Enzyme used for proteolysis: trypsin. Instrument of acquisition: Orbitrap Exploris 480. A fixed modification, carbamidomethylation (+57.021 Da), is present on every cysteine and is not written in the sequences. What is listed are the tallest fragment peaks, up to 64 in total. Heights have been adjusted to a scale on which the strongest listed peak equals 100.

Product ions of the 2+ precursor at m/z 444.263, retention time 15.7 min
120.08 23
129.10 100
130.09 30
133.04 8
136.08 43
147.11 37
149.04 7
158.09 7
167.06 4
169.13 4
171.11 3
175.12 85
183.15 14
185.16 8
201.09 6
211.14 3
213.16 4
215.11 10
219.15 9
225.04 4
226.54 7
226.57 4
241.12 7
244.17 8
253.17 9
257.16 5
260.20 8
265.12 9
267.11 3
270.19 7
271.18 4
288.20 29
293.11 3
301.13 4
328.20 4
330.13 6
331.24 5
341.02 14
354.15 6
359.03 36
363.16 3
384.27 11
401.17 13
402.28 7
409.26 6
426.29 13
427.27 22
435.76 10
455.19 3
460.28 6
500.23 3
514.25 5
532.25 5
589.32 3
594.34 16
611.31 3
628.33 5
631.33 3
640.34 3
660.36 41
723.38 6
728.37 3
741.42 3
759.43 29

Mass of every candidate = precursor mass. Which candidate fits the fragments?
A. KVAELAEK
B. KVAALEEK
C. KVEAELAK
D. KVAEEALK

Which one? D, KVAEEALK. Number of matched b and y ions: 6 for A, 5 for B, 6 for C and 9 for D.

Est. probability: 99%
Ion assignments: 129.10 is y1-H2O, 130.09 is y1-NH3, 147.11 is y1, 211.14 is b2-NH3, 260.20 is y2, 330.13 is internal AEE, 331.24 is y3, 401.17 is internal AEEA, 435.76 is p-NH3^2, 460.28 is y4, 589.32 is y5, 611.31 is b6-NH3, 628.33 is b6, 660.36 is y6, 741.42 is b7, 759.43 is y7